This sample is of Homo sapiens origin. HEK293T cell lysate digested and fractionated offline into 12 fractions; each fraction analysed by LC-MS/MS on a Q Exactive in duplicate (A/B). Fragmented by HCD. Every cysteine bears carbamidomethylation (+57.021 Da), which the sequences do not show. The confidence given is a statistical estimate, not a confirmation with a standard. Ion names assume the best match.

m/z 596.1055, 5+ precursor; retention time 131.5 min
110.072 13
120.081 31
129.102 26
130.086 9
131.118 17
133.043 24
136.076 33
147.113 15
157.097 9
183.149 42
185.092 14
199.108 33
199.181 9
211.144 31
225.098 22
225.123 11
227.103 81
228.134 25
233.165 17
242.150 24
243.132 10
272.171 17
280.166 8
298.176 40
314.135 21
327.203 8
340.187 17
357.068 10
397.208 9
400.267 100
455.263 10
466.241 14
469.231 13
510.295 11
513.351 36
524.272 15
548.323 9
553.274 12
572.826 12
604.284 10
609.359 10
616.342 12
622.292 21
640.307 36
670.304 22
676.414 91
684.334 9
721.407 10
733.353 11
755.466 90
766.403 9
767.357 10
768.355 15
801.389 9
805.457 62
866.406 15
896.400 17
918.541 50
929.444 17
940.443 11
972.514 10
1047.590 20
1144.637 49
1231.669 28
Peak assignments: 110.072 = imm H, 129.102 = y1-18, 130.086 = y1-17, 136.076 = imm Y, 147.113 = y1, 157.097 = internal SP-28, 183.149 = internal PL-28, 185.092 = internal SP, 199.108 = internal PE-28, 211.144 = internal PL, 225.098 = internal SH, 225.123 = b2-17, 227.103 = internal PE, 242.150 = b2, 243.132 = internal EL, 280.166 = internal PLS-18, 298.176 = internal PLS, 314.135 = internal SPE, 340.187 = internal EPL, 400.267 = y3, 466.241 = b4, 469.231 = internal PELE, 513.351 = y4, 524.272 = internal PEPLS, 553.274 = b5, 572.826 = y9^2+, 616.342 = y10^2+, 622.292 = b6-18, 640.307 = b6, 670.304 = internal PEGKEE, 676.414 = y5, 721.407 = y12^2+, 768.355 = b14^2+, 805.457 = y6, 866.406 = b8, 918.541 = y7, 1047.590 = y8, 1144.637 = y9, 1231.669 = y10
Call: LQSHSSPEGKEEPEPLSPELEYIPRK (secure)
Modifications: none; Calculated monoisotopic mass: 2975.4876 Da; Mass error: +1.2 ppm; Source protein: Probable thioesterase PNKD (PNKD, Q8N490); Species: Homo sapiens